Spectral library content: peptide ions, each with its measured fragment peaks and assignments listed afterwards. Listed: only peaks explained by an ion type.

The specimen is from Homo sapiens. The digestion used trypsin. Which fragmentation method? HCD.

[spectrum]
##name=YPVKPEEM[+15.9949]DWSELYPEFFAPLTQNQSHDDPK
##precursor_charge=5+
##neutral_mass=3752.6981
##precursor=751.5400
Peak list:
120.080 (rel. 0.321) <immonium F>
129.102 (rel. 0.150) <y1-H2O>
130.086 (rel. 0.018) <y1-NH3>
136.075 (rel. 0.565) <immonium Y>
147.112 (rel. 0.037) <y1>
159.091 (rel. 0.120) <immonium W>
169.132 (rel. 0.021) <int PV-CO>
183.148 (rel. 0.066) <int PL-CO>
197.128 (rel. 0.015) <int PV>
199.107 (rel. 0.149) <int PE-CO>
211.143 (rel. 0.019) <int PL>
217.081 (rel. 0.021) <int SE>
226.154 (rel. 0.122) <y2-H2O>
227.102 (rel. 0.350) <int PE>
227.136 (rel. 0.019) <y2-NH3>
233.127 (rel. 0.030) <a2>
244.165 (rel. 1.000) <y2>
261.122 (rel. 0.030) <b2>
267.148 (rel. 0.036) <int FF-CO>
274.118 (rel. 0.018) <int WS>
277.117 (rel. 0.020) <int EF>
295.142 (rel. 0.018) <int FF>
325.221 (rel. 0.081) <int PVK>
330.165 (rel. 0.031) <int SEL>
360.189 (rel. 0.078) <b3>
374.169 (rel. 0.218) <int PEF>
390.163 (rel. 0.026) <int YPE>
460.556 (rel. 0.032) <y12³⁺>
484.236 (rel. 0.015) <y13³⁺>
488.282 (rel. 0.063) <b4>
503.175 (rel. 0.022) <int PEEM[+15.9949]>
521.237 (rel. 0.067) <int PEFF>
553.249 (rel. 0.022) <b9²⁺>
592.273 (rel. 0.121) <int PEFFA>
633.280 (rel. 0.032) <y11-NH3²⁺>
641.796 (rel. 0.020) <y11²⁺>
646.286 (rel. 0.072) <b10²⁺>
657.644 (rel. 0.125) <y17³⁺>
657.979 (rel. 0.173) <y17³⁺+i>
681.817 (rel. 0.065) <y12-NH3²⁺>
689.794 (rel. 0.032) <b11²⁺>
690.326 (rel. 0.379) <y12²⁺>
698.306 (rel. 0.033) <y6>
725.846 (rel. 0.112) <y13²⁺>
745.315 (rel. 0.106) <b12-H2O²⁺>
754.318 (rel. 0.214) <b12²⁺>
799.380 (rel. 0.105) <y14²⁺>
802.363 (rel. 0.025) <b13-NH3²⁺>
810.860 (rel. 0.168) <b13²⁺>
872.910 (rel. 0.102) <y15²⁺>
892.392 (rel. 0.088) <b14²⁺>
937.427 (rel. 0.033) <y16²⁺>
940.411 (rel. 0.060) <y8>
985.963 (rel. 0.267) <y17²⁺>
1005.437 (rel. 0.077) <b16²⁺>
1068.469 (rel. 0.031) <y9>
1105.484 (rel. 0.029) <b9>
1169.509 (rel. 0.072) <y10>
1379.662 (rel. 0.151) <y12>
1727.769 (rel. 0.065) <y15-NH3>
Match confidence: 0.90